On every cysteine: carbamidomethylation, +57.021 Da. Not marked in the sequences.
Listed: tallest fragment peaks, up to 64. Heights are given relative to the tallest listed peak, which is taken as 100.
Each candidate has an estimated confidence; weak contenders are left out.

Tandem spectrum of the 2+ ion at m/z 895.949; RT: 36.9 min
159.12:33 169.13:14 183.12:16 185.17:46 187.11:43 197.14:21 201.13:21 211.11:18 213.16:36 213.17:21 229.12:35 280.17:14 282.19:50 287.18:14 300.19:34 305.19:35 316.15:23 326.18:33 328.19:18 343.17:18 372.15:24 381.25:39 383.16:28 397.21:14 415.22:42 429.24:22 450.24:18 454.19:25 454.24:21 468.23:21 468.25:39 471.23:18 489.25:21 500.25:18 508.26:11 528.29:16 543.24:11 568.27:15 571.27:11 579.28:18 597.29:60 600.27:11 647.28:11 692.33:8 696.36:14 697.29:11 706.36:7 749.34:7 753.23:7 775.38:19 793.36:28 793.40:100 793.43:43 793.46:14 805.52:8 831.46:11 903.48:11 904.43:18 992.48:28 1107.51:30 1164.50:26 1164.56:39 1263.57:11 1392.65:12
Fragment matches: 305.19 -> y3; 468.25 -> y4; 597.29 -> y5; 696.36 -> y6; 793.40 -> y7; 992.48 -> y9; 1107.51 -> y10; 1164.56 -> y11; 1392.65 -> y13; 213.16 -> b2; 300.19 -> b3; 528.29 -> b5; 287.18 -> y3-H2O; 450.24 -> y4-H2O; 579.28 -> y5-H2O; 775.38 -> y7-H2O; 903.48 -> y8-H2O; 904.43 -> y8-NH3; 282.19 -> b3-H2O; 381.25 -> b4-H2O; 185.17 -> a2; 187.11 -> int(SV); 201.13 -> int(IS); 211.11 -> int(VE-H2O); 229.12 -> int(VE); 316.15 -> int(SVE); 328.19 -> int(VEV); 343.17 -> int(VGDA); 372.15 -> int(GDAQ); 415.22 -> int(SVEV)
Sequences that fit:
1. VISVEVGDAQPVEYGTK (very high, 99%)
Modifications: none
Elemental formula: C79H127N19O28
Stretches of unproven order: V1-I2, A9-Q10, G15-K17

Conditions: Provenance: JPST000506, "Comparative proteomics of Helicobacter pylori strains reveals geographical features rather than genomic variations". Conditions of this sample: organism: Helicobacter pylori. The proteins underwent trypsin digestion.